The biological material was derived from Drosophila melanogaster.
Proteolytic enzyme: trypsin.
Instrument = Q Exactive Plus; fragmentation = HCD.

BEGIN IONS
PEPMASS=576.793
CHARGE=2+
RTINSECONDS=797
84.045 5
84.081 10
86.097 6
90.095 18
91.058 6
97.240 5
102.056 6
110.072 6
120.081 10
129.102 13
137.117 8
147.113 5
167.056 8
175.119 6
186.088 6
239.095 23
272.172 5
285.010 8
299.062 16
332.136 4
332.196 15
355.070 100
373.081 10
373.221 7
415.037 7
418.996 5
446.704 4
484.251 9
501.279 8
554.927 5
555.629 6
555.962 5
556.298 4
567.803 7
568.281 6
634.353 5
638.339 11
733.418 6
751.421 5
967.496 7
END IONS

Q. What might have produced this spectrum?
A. ANSELHQTPR (prob. 99%)

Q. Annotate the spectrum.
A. 84.045 -> imm E-H2O, 86.097 -> imm L/I, 102.056 -> imm E, 110.072 -> imm H, 175.119 -> y1, 186.088 -> b2, 272.172 -> y2, 373.221 -> y3, 484.251 -> y8++, 501.279 -> y4, 568.281 -> parent-NH3++, 638.339 -> y5, 733.418 -> y6-H2O, 751.421 -> y6, 967.496 -> y8

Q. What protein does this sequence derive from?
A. Probable lysine-specific demethylase 4A (Kdm4A, Q9V333), residues 108 to 117.

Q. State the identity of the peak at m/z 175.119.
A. For m/z 175.119, the assignment is y1: the last residue (R), charge 1+.

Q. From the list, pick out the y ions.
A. y1, y2, y3, y4, y5, y6 and y8.